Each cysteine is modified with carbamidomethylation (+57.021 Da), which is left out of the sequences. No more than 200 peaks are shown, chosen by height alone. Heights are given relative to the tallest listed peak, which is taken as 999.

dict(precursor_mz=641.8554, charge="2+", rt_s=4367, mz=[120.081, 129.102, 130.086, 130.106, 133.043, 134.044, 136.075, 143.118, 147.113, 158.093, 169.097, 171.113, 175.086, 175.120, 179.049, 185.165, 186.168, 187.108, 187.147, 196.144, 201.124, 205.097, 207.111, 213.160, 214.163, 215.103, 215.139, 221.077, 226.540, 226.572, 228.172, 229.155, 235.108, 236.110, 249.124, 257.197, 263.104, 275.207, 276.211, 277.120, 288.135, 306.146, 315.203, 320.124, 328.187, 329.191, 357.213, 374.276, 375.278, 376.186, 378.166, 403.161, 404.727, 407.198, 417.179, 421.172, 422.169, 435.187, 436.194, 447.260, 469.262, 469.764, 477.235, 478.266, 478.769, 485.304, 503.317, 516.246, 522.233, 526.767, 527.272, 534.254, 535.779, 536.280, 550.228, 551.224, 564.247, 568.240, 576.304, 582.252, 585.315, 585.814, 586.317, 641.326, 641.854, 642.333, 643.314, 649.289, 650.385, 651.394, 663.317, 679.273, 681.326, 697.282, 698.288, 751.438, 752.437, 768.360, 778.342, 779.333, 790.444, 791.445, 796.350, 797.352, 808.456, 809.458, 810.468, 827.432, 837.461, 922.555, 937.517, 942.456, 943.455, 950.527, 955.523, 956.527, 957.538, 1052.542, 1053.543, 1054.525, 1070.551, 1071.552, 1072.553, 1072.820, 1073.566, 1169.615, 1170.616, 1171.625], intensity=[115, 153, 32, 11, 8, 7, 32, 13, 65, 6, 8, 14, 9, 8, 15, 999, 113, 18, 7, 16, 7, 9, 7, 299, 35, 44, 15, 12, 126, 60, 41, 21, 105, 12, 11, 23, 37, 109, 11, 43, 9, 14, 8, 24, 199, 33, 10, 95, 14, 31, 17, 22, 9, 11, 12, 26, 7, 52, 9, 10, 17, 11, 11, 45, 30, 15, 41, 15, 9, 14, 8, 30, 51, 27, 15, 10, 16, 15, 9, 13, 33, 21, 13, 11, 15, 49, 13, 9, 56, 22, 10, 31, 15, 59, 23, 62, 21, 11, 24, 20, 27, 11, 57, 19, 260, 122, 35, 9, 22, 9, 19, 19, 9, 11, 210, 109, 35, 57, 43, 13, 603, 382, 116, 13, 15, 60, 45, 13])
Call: LVDFGTFEVKK (prob. 0.99)
Formula: C61H95N13O17; Calculated monoisotopic mass: 1281.6969 Da; Explained intensity: 84%; Bond coverage: 10 of 10; Source protein: HU family DNA-binding protein (CBS1_08035, A0ABX5QTF4); Position in protein: 44-54; Protein's organism: Fervidobacterium changbaicum; Specificity: one end was not made by the enzyme; Residues the ladder does not order: none
Assigned peaks: 147.113 [y1]; 275.207 [y2]; 374.276 [y3]; 503.317 [y4]; 650.385 [y5]; 751.438 [y6]; 808.456 [y7]; 955.523 [y8]; 478.266 [y8(2+)]; 1070.551 [y9]; 535.779 [y9(2+)]; 1169.615 [y10]; 585.315 [y10(2+)]; 213.160 [b2]; 328.187 [b3]; 129.102 [y1-H2O]; 130.086 [y1-NH3]; 257.197 [y2-H2O]; 485.304 [y4-H2O]; 790.444 [y7-H2O]; 937.517 [y8-H2O]; 469.262 [y8-H2O(2+)]; 1052.542 [y9-H2O]; 576.304 [y10-H2O(2+)]; 185.165 [a2]; 641.854 [parent(2+)]; 187.108 [int VD-CO]; 205.097 [int FG]; 215.103 [int VD]; 228.172 [int VK]; 235.108 [int DF-CO]; 249.124 [int TF]; 263.104 [int DF]; 277.120 [int FE]; 288.135 [int FGT-H2O]; 306.146 [int FGT]; 320.124 [int DFG]; 357.213 [int EVK]; 376.186 [int FEV]; 378.166 [int TFE]; 421.172 [int DFGT]; 435.187 [int GTFE]; 477.235 [int TFEV]; 120.081 [imm. F]; 130.106 [y1-H2O isotope]; 186.168 [a2 isotope]; 214.163 [b2 isotope]; 236.110 [int DF-CO isotope]; 276.211 [y2 isotope]; 329.191 [b3 isotope]; 375.278 [y3 isotope]; 436.194 [int GTFE isotope]; 469.764 [y8-H2O(2+) isotope]; 478.769 [y8(2+) isotope]; 536.280 [y9(2+) isotope]; 585.814 [y10(2+) isotope]; 586.317 [y10(2+) 2nd isotope]; 651.394 [y5 isotope]; 752.437 [y6 isotope]; 791.445 [y7-H2O isotope]; 809.458 [y7 isotope]; 810.468 [y7 2nd isotope]; 956.527 [y8 isotope]; 957.538 [y8 2nd isotope]; 1053.543 [y9-H2O isotope]; 1071.552 [y9 isotope]; 1072.553 [y9 2nd isotope]; 1073.566 [y9 3rd isotope]; 1170.616 [y10 isotope]; 1171.625 [y10 2nd isotope]

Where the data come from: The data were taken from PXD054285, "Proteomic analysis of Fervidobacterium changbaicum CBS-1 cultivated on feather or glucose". Organism of origin: Fervidobacterium changbaicum. Sample details: strain: CBS-1; genome: CP026721. Digestion was done with trypsin. Instrument = Orbitrap Exploris 480.